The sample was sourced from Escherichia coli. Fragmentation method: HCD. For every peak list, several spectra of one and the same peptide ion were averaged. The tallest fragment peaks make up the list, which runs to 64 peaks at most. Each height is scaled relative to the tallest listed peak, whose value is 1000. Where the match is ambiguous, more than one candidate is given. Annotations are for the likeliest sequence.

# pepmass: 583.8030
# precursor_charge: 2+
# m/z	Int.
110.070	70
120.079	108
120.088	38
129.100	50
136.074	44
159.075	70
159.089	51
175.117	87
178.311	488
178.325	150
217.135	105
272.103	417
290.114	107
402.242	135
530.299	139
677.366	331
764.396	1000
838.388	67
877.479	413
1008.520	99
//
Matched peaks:
  175.117 y1 +R
  402.242 y4 +GGI
  530.299 y5 +Q
  677.366 y6 +F
  764.396 y7 +S
  877.479 y8 +L
  1008.520 y9 +M
  159.075 b2 +AS
  290.114 b3 +M
  272.103 b3-H2O
  120.079 immonium F
ID: ASMLSFQGGIR (99%)
Modified residues: none | Chemical formula: C50H83N15O15S | Matched intensity: 73% | Bond coverage: 7 of 10 | From protein: 2-dehydro-3-deoxy-D-gluconate 5-dehydrogenase (kduD, P37769) | Organism: Escherichia coli | Order not shown by the fragments: A1-S2, G8-I10